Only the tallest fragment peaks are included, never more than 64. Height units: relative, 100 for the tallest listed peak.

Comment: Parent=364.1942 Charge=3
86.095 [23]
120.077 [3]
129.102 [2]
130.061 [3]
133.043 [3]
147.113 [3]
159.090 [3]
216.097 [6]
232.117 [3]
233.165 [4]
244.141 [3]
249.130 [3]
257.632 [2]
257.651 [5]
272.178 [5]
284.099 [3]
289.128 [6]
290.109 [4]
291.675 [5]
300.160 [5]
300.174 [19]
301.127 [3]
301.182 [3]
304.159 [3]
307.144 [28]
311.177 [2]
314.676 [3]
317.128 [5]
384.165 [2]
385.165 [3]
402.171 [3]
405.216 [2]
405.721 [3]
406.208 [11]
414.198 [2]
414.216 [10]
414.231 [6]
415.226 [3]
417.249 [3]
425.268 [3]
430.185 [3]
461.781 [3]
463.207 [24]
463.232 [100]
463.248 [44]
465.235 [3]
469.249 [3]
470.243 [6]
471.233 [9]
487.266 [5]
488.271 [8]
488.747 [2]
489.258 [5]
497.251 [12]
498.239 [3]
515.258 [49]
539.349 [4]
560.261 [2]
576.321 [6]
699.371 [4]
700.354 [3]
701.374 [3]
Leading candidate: LWNTLGVC[+57.0215]K
Reliability: 99%
Modified residues: carbamidomethylation on C8; Formula: C49H79N13O13S; Theoretical neutral mass: 1089.5641 Da; Cleavages seen: 7 of 8; Protein match: Small ribosomal subunit protein RACK1 (RACK1, P63244); Position in protein: 131-139; Organism: Homo sapiens; Residues the ladder does not order: L1-W2
Ions assigned:
- 147.113: y1
- 307.144: y2
- 406.208: y3
- 463.232: y4
- 232.117: y4++
- 576.321: y5
- 300.174: b2
- 414.216: b3
- 515.258: b4
- 129.102: y1-H2O
- 497.251: b4-H2O
- 498.239: b4-NH3
- 272.178: a2
- 487.266: a4
- 216.097: internal NT
- 317.128: internal GVC[+57.0215]
- 86.095: L/I immonium
- 133.043: C(cam) immonium
- 159.090: W immonium

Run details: Species of origin: Homo sapiens. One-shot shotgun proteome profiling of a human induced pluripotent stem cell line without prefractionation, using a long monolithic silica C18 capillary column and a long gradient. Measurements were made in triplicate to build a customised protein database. Sample conditions: strain: 201B7 induced pluripotent stem cell line (passage 32); material: cell lysate tryptic digest. Proteins were digested with trypsin. Source instrument: TripleTOF 5600.